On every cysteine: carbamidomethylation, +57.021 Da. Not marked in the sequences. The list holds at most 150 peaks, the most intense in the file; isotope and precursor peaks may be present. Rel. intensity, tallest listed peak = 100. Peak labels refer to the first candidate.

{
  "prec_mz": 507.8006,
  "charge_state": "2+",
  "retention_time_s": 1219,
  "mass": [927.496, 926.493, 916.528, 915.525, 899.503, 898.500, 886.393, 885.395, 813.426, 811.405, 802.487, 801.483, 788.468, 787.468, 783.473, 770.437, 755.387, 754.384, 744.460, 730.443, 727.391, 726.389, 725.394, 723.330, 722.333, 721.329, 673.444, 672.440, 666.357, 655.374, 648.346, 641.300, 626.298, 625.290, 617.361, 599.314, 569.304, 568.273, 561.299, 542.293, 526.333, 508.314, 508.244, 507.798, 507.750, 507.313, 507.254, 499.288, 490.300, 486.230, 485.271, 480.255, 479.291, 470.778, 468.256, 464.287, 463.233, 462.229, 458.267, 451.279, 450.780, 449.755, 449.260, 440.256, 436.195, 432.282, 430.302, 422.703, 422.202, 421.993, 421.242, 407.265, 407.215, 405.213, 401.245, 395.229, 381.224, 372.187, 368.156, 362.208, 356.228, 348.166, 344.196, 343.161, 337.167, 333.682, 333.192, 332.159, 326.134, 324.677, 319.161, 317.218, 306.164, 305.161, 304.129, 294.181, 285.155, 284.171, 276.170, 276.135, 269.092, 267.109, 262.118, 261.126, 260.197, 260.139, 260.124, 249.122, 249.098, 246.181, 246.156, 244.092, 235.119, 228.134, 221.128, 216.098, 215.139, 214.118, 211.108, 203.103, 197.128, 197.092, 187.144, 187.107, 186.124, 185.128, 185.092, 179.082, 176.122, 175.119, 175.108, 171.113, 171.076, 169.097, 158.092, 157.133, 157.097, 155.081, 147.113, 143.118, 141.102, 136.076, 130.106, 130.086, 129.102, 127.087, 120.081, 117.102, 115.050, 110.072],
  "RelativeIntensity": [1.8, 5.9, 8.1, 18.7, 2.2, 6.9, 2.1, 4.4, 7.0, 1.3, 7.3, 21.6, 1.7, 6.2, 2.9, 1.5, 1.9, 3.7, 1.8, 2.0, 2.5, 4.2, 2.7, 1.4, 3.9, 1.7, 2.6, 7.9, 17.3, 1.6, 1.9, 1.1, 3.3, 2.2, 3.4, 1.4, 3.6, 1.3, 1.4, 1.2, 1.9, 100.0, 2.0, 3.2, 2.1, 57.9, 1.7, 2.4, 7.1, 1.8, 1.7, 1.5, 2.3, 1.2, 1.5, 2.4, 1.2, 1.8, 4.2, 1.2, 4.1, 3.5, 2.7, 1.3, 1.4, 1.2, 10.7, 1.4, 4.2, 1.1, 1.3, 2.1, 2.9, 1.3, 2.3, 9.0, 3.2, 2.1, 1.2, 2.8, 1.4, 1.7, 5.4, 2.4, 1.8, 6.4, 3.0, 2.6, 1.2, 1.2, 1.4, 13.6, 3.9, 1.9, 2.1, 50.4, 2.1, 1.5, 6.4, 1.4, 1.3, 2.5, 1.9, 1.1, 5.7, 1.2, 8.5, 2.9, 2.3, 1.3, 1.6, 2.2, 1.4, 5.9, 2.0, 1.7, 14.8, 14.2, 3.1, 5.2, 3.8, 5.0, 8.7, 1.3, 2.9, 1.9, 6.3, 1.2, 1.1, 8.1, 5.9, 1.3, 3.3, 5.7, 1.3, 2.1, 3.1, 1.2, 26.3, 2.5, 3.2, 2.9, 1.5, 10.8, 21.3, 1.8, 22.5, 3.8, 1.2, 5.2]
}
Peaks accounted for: 147.113 (y1) | 801.483 (y6) | 129.102 (y1-H2O) | 915.525 (y7) | 214.118 (b2) | 317.218 (y3) | 130.086 (y1-NH3) | 430.302 (y4) | 916.528 (y7 isotope) | 672.440 (y5) | 802.487 (y6 isotope) | 898.500 (y7-NH3) | 260.197 (y2) | 197.092 (b2-NH3) | 458.267 (y7 2+) | 449.755 (y7-NH3 2+) | 507.798 (p 2+) | 186.124 (a2) | 783.473 (y6-H2O) | 449.260 (y7-H2O 2+) | 673.444 (y5 isotope) | 499.288 (p-NH3 2+) | 343.161 (b3) | 401.245 (y6 2+) | 899.503 (y7-NH3 isotope) | 526.333 (internal-K[GG]IGI) | 486.230 (internal-NEK[GG]) | 485.271 (internal-EK[GG]I) | 130.106 (y1-H2O isotope) | 599.314 (internal-NEK[GG]I) | 568.273 (b4-NH3) | 542.293 (internal-EK[GG]IG) | 326.134 (b3-NH3)
Best candidate: VNEK[GG]IGIK (prob. 99%)
Chemical formula: C44H79N13O14
Calculated mass: 1013.5869 Da
Mass error: -0.3 ppm
Share of listed intensity explained: 28%
Bonds covered: 7 of 7
Stretches of unproven order: none

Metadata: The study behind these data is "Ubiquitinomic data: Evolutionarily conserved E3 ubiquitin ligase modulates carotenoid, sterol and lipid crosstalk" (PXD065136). The specimen is from Phaffia rhodozyma. Conditions of this sample: strain: CBS 6938; material: cells; time: 12 h culture; extract: K-ε-GG ubiquitin remnant peptide enrichment. Digestion of the proteins employed trypsin. The spectra come from Q Exactive HF-X, and fragmentation was by HCD.